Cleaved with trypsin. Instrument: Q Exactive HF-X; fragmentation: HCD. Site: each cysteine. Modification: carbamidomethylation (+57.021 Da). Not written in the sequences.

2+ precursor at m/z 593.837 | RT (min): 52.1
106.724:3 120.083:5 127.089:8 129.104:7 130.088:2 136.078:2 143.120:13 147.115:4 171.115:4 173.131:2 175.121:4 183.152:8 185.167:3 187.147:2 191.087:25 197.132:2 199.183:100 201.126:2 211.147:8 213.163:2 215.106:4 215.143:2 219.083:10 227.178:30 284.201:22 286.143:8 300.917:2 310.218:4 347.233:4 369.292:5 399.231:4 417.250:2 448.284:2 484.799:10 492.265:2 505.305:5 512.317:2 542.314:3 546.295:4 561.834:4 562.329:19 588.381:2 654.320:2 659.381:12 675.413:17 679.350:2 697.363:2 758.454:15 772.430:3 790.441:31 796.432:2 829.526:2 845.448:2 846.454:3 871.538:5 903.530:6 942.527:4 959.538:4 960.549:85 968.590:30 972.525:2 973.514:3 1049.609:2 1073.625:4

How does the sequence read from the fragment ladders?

Given a precursor m/z of 593.837 and a charge of 2+, the neutral mass equals 1185.659 Da.

From the C-terminus, the y series, with water plus one proton (19.018) as its origin:
y1 175.121: +156.103 = R
y3 417.250: +242.129 = a gap (could be E + L/I, or K + N, in either order)
y4 546.295: +129.045 = E
y5 659.381: +113.086 = L/I
y6 758.454: +99.073 = V
y7 871.538: +113.084 = L/I
y8 968.590: +97.052 = P
From the final y ion to the whole peptide (MH+): 218.08 = a gap (could be A + M(+15.99), or M + S, in either order)

From these steps alone: (218.08 Da)PLVLE(242.129 Da)R. I and L are not distinguished.

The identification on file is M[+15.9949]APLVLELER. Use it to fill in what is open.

The gap of 218.08 is M[+15.9949]A, calculated 218.073.
The gap of 242.129 is LE, calculated 242.127.
The whole peptide comes to 1185.643 Da, against 1185.659 measured.

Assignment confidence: 99%
Annotation: y1 = 175.121, a2 = 191.087, b2 = 219.083, PLV internal = 310.218, y3 = 417.250, y8^2+ = 484.799, y4 = 546.295, prec-64^2+ = 561.834, y5 = 659.381, y6 = 758.454, y7 = 871.538, y8 = 968.590
Likely also present: LIGIDLGGTTVK, 2+, precursor 593.86. Ions: y1 = 147.115, b2 = 227.178, b3 = 284.201, y3 = 347.233, y4 = 448.284, y5 = 505.305, b5 = 512.317, y6 = 562.329, y7 = 675.413, y8 = 790.441, y9 = 903.530, y10 = 960.549